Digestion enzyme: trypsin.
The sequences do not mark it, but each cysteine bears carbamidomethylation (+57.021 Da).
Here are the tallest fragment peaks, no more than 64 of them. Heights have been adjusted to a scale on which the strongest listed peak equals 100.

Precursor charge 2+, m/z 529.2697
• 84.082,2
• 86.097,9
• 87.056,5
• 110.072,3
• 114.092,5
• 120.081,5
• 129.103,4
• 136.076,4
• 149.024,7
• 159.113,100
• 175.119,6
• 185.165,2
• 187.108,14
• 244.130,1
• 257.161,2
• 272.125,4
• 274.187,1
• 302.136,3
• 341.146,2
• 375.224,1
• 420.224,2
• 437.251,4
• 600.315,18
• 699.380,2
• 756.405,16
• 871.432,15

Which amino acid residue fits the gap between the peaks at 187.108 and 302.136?
The match is aspartate (D): gap 115.028, residue mass 115.027.

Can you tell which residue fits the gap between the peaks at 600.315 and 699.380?
They sit 99.065 apart, and that matches valine (V) (residue mass 99.068).

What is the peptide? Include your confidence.
#1 SVDGVYYVR (very strong)

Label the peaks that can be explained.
{"136.076": "imm. Y", "159.113": "a2", "175.119": "y1", "187.108": "b2", "257.161": "y2-NH3", "272.125": "internal VDG", "274.187": "y2", "302.136": "b3", "341.146": "b4-H2O", "420.224": "y3-NH3", "437.251": "y3", "600.315": "y4", "699.380": "y5", "756.405": "y6", "871.432": "y7"}

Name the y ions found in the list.
y1, y2, y3, y4, y5, y6 and y7.